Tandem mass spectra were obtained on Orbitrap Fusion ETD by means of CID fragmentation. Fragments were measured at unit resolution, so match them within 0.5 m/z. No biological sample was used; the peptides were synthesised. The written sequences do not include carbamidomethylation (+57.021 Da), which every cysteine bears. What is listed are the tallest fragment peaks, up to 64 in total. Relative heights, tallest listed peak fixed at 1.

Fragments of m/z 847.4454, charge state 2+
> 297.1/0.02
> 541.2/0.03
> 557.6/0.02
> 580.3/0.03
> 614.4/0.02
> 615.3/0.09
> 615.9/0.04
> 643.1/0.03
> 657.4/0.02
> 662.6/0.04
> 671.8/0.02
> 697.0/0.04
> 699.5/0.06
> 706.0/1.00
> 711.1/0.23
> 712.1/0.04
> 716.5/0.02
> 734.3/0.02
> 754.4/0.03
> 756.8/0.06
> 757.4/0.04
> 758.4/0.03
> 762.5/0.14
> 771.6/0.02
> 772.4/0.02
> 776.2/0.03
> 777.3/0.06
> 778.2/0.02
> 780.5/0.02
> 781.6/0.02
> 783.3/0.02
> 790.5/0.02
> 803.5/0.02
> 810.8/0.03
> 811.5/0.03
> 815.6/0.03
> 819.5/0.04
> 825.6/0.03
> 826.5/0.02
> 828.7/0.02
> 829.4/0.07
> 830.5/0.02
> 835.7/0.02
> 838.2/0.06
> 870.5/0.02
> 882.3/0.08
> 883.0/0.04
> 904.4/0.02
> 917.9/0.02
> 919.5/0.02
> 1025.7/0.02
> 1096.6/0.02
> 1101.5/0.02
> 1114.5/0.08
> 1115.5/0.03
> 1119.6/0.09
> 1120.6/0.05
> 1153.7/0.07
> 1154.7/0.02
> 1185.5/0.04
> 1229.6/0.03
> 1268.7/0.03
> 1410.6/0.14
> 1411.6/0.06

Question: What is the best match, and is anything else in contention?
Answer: GIIPQAPLHLLDEDY (prob. 99%)

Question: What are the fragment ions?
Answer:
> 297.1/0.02 y2
> 541.2/0.03 y4
> 557.6/0.02 none
> 580.3/0.03 b6
> 614.4/0.02 none
> 615.3/0.09 none
> 615.9/0.04 none
> 643.1/0.03 none
> 657.4/0.02 y11^2+
> 662.6/0.04 none
> 671.8/0.02 none
> 697.0/0.04 none
> 699.5/0.06 none
> 706.0/1.00 y12^2+
> 711.1/0.23 none
> 712.1/0.04 none
> 716.5/0.02 none
> 734.3/0.02 none
> 754.4/0.03 none
> 756.8/0.06 none
> 757.4/0.04 none
> 758.4/0.03 none
> 762.5/0.14 y13^2+ or a8
> 771.6/0.02 none
> 772.4/0.02 b8-18
> 776.2/0.03 none
> 777.3/0.06 none
> 778.2/0.02 none
> 780.5/0.02 none
> 781.6/0.02 none
> 783.3/0.02 none
> 790.5/0.02 b8
> 803.5/0.02 none
> 810.8/0.03 none
> 811.5/0.03 none
> 815.6/0.03 none
> 819.5/0.04 none
> 825.6/0.03 none
> 826.5/0.02 none
> 828.7/0.02 none
> 829.4/0.07 none
> 830.5/0.02 none
> 835.7/0.02 none
> 838.2/0.06 none
> 870.5/0.02 none
> 882.3/0.08 none
> 883.0/0.04 none
> 904.4/0.02 none
> 917.9/0.02 none
> 919.5/0.02 none
> 1025.7/0.02 none
> 1096.6/0.02 none
> 1101.5/0.02 none
> 1114.5/0.08 y9
> 1115.5/0.03 y9 iso1
> 1119.6/0.09 none
> 1120.6/0.05 none
> 1153.7/0.07 b11
> 1154.7/0.02 b11 iso1
> 1185.5/0.04 y10
> 1229.6/0.03 none
> 1268.7/0.03 b12
> 1410.6/0.14 y12
> 1411.6/0.06 y12 iso1

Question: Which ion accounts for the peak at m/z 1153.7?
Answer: m/z 1153.7 = b11; the first 11 residues (GIIPQAPLHLL), charge 1+.

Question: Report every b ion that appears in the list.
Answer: b6, b8, b11 and b12.

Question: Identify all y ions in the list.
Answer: y2, y4, y9, y10, y11 and y12.

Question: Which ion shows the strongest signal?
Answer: m/z 706.0: y12^2+, the last 12 residues (PQAPLHLLDEDY), charge 2+.